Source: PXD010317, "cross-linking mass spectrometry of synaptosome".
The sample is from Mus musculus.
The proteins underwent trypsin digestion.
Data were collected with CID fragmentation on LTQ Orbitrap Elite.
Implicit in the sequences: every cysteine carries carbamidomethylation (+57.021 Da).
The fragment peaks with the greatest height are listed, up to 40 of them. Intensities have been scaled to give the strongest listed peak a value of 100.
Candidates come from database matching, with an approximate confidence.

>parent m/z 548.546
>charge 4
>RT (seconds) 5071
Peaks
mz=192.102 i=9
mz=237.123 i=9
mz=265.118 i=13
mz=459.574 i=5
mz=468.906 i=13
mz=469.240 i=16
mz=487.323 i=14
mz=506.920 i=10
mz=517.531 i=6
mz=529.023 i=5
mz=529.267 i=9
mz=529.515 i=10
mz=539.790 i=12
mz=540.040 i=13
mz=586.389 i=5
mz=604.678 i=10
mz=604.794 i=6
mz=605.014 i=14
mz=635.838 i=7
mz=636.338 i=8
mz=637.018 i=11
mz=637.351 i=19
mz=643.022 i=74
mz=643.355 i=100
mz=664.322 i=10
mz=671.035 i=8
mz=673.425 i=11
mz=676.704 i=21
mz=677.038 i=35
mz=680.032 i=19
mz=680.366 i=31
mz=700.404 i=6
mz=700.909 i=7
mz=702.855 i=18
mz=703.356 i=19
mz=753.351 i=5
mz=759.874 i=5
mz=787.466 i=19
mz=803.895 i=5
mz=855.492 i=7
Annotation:
487.32 y4
586.39 y5
673.43 y6
787.47 y7
700.40 y12(2+)
604.68 y16(3+)
643.02 y17(3+)
676.70 y18(3+)
265.12 b2
604.79 b10(2+)
702.86 b12(2+)
468.91 b12(3+)
759.87 b13(2+)
506.92 b13(3+)
237.12 a2
469.24 b12(3+) iso1
605.01 y16(3+) iso1
643.36 y17(3+) iso1
677.04 y18(3+) iso1
700.91 y12(2+) iso1
703.36 b12(2+) iso1
Proposed sequence: YTDARGQPRYPVNSVNILK (confident)
Chemical formula: C97H155N29O29; Intensity explained: 68%; Bonds covered: 9 of 18; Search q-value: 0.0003; Residues whose order the peaks leave open: A4-Q7, P8-Y10, P11-V12, N16-K19